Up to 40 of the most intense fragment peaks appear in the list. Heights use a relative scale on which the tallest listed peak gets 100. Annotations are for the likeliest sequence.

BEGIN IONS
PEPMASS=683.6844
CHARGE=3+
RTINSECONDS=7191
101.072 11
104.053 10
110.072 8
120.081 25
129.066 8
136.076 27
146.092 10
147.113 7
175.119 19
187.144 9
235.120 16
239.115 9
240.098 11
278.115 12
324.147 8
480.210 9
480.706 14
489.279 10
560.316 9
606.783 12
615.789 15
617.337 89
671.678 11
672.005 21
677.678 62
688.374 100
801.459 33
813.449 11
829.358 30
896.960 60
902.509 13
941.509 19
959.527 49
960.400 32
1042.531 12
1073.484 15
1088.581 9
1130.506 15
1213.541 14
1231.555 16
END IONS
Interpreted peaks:
a1	101.072
imm. M	104.053
imm. F	120.081
AG internal	129.066
y1	175.119
b2-18	239.115
b2-17	240.098
b8-18^2	480.210
b8-17^2	480.706
y4	489.279
y5	560.316
b11-18^2	615.789
y6	617.337
precursor-18^3	677.678
y7	688.374
y8	801.459
b7-17	829.358
y17^2	896.960
y9	902.509
y10-18	941.509
y10	959.527
b8-17	960.400
b9-17	1073.484
b10-17	1130.506
b11-17	1231.555
Possible peptides: {"QQGFDRNMLGTLAGANSLR": "99%"}
Mods: none
Elemental formula: C85H141N29O28S
Protein: Plakophilin-1 (PKP1, Q13835)
Species: Homo sapiens
Order not fixed by the main ion series: G3-L9, N16-L18

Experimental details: Sample organism: Homo sapiens. Sample details: material: stimulated saliva; extract: LysC and trypsin digest; method: nano-LC C18 reversed phase, Q Exactive HF, top12 DDA HCD. Digestion of the proteins employed trypsin. Ions fragmented via HCD.